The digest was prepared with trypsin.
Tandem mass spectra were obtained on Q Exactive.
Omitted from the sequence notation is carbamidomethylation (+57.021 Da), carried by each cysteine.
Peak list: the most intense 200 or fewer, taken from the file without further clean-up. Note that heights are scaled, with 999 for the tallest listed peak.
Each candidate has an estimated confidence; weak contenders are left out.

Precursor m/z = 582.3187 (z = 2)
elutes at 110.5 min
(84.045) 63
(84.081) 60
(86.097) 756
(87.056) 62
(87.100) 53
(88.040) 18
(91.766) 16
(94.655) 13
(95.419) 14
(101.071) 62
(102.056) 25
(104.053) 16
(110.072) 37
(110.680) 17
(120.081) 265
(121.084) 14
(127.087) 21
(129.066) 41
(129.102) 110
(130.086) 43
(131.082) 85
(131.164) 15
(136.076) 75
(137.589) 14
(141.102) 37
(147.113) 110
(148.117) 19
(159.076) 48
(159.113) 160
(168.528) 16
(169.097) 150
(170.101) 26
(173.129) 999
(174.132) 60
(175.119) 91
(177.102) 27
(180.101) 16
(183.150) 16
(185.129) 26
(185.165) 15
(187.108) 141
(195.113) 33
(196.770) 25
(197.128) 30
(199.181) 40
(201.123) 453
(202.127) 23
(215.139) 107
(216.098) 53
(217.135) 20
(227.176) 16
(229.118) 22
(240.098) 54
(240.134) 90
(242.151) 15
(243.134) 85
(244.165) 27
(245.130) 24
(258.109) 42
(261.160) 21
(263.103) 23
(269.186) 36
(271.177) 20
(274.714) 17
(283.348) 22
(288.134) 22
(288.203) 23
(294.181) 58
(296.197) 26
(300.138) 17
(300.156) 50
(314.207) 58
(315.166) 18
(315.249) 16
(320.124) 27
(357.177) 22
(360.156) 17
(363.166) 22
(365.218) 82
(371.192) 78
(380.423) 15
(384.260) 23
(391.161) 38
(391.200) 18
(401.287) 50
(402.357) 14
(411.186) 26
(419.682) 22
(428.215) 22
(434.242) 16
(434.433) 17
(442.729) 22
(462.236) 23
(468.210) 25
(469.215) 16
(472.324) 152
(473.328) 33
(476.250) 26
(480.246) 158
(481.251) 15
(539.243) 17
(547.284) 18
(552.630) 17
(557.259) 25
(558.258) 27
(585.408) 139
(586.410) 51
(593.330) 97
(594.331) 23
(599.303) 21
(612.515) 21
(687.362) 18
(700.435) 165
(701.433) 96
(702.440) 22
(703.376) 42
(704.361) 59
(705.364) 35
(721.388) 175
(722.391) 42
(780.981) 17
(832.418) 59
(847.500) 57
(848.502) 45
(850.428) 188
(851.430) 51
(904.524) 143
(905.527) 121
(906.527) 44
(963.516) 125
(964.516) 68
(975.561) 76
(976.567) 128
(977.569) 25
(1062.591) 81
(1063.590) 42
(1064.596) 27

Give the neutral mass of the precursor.
1162.623 Da, which is the difference m/z − 1.00728 multiplied by 2.

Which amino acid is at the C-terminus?
Residue: lysine (K).

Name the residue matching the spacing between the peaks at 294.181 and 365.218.
The gap equals 71.037 and corresponds to alanine (A), which has a residue mass of 71.037.

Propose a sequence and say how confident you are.
SLLEQIDAFK, probability 99%

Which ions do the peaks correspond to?
y1 147.113; y2 294.181; y3 365.218; y4 480.246; y5 593.330; y6 721.388; y7 850.428; y8 963.516; b2 201.123; b3 314.207; y1-H2O 129.102; y1-NH3 130.086; y4-H2O 462.236; y6-H2O 703.376; y6-NH3 704.361; y7-H2O 832.418; b3-H2O 296.197; a2 173.129; internal-LL-CO 199.181; internal-LE-CO 215.139; internal-LL 227.176; internal-ID 229.118; internal-EQ-H2O 240.098; internal-QI 242.151; internal-LE 243.134; internal-EQ 258.109; internal-IDA 300.156; internal-QID 357.177; internal-LEQ 371.192; internal-QIDA 428.215; imm(E-H2O) 84.045; imm(K-NH3) 84.081; imm(L/I) 86.097; imm(D) 88.040; imm(Q) 101.071; imm(E) 102.056; imm(F) 120.081; imm(L/I) isotope 87.100; imm(F) isotope 121.084; y1 isotope 148.117; a2 isotope 174.132; b2 isotope 202.127; y4 isotope 481.251; y5 isotope 594.331; y6-NH3 isotope 705.364; y6 isotope 722.391; y7 isotope 851.430; y8 isotope 964.516
Another precursor seems to contribute: VSAGFDIALLR/2 at m/z 581.34, with y1 175.119; b2 187.108; y2 288.203; b4 315.166; y3 401.287; y4 472.324; y5 585.408; y6 700.435; y7 847.500; y8 904.524; y9 975.561; y10 1062.591